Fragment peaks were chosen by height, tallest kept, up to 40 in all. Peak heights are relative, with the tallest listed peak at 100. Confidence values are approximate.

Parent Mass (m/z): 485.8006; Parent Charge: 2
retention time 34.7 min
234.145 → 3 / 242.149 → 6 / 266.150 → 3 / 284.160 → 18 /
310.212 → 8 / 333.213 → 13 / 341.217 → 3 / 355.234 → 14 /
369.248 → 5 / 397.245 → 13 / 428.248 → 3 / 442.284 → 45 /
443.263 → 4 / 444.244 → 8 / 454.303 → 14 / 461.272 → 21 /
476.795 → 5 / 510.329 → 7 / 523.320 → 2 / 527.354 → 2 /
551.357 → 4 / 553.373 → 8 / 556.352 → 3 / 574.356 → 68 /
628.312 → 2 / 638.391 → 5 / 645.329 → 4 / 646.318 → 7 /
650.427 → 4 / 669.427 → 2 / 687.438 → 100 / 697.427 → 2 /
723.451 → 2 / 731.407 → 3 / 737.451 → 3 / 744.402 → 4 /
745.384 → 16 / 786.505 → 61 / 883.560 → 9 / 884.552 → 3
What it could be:
  SPVILQVSK (prob. 0.99)
PTMs: none
Calculated monoisotopic mass: 969.5859 Da
Precursor mass error: +0.8 ppm
Share of listed intensity explained: 89%
Bonds covered: 7 of 8
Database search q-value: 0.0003
Neutral mass: 969.587 Da
Stretches of unproven order: S8-K9
Matched peaks:
- y2, 234.15
- internal LQ, 242.15
- b3-H2O, 266.15
- b3, 284.16
- internal PVI, 310.21
- y3, 333.21
- internal LQV, 341.22
- internal ILQ, 355.23
- a4, 369.25
- b4, 397.25
- internal LQVS, 428.25
- y8^2+, 442.28
- y4-H2O, 443.26
- y4-NH3, 444.24
- internal VILQ, 454.30
- y4, 461.27
- precursor-H2O^2+, 476.80
- b5, 510.33
- internal PVILQ, 551.36
- y5, 574.36
- b6, 638.39
- internal PVILQV, 650.43
- y6-H2O, 669.43
- y6, 687.44
- b7, 737.45
- y7, 786.51
- y8, 883.56

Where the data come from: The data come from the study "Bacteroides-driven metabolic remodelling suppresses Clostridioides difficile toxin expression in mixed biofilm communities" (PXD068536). In terms of species, the sample is from Phocaeicola dorei CL02T00C15. Recorded for this sample: strain: CL02T00C15; medium: SAB+ broth. Digestion: trypsin. Run on timsTOF Pro.